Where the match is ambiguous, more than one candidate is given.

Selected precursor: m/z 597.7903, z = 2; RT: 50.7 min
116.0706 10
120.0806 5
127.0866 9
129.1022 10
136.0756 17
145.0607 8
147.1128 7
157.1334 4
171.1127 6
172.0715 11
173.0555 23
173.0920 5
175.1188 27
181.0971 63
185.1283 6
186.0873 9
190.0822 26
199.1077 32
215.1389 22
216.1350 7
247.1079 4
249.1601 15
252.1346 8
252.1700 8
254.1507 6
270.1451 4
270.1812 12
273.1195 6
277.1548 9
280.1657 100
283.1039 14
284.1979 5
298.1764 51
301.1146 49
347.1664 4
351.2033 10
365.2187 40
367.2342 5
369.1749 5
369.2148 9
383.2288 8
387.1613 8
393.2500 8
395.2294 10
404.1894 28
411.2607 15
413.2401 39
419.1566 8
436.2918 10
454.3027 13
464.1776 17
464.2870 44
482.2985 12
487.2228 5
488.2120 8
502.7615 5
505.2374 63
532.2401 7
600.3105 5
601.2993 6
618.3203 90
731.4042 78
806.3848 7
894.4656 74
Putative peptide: DGQYLLTGGDR
Probability correct: 0.99
Next best: n/a
Modifications: none
Chemical formula: C50H79N15O19
Calculated mass: 1193.5677 Da
Cleavages seen: 8 of 10
Protein match: Lipopolysaccharide-responsive and beige-like anchor protein (LRBA, P50851)
Taxon: Homo sapiens
Observed mass: 1193.566 Da
Residues whose order the peaks leave open: D1-G2, G9-D10
Peaks accounted for:
175.1188 y1
347.1664 y3
404.1894 y4
505.2374 y5
618.3203 y6
731.4042 y7
894.4656 y8
173.0555 b2
301.1146 b3
464.1776 b4
387.1613 y4-NH3
487.2228 y5-H2O
488.2120 y5-NH3
600.3105 y6-H2O
601.2993 y6-NH3
502.7615 y9-H2O(2+)
283.1039 b3-H2O
145.0607 a2
273.1195 a3
186.0873 int. GQ
215.1389 int. LT
249.1601 int. YL-CO
277.1548 int. YL
136.0756 immonium Y

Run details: The biological source of the sample is Homo sapiens. Recorded for this sample: strain: OSU-CLL; material: cells; treatment: alkyne-tagged analog 19; time: 2 h; extract: click-chemistry biotin azide streptavidin pull-down, tryptic digest. The digesting enzyme was trypsin. Spectra from Orbitrap Fusion Lumos, fragmentation method HCD.